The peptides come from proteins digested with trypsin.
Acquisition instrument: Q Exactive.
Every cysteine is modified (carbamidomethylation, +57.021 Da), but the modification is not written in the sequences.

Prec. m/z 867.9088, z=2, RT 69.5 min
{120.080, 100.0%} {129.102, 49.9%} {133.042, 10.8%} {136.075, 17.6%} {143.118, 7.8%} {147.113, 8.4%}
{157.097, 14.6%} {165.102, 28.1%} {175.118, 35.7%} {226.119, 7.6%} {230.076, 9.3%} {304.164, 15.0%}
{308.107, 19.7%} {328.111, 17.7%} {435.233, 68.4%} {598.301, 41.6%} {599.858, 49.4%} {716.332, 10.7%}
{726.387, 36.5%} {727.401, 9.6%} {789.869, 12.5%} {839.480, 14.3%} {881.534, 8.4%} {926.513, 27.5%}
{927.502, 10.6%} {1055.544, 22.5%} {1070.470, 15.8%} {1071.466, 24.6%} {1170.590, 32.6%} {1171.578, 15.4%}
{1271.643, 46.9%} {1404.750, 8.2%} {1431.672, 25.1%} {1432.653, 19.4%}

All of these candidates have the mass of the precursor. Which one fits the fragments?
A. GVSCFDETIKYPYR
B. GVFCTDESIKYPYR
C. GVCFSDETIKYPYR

Option B: GVFCTDESIKYPYR.

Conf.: confident, 99%
Peak annotations: 175.118 = y1, 435.233 = y3, 598.301 = y4, 726.387 = y5, 839.480 = y6, 926.513 = y7, 1055.544 = y8, 1170.590 = y9, 1271.643 = y10, 1431.672 = y11, 716.332 = y11²⁺, 789.869 = y12²⁺, 157.097 = b2, 304.164 = b3, 129.102 = a2, 308.107 = internal-FC, 120.080 = imm F, 133.042 = imm C(cam), 136.075 = imm Y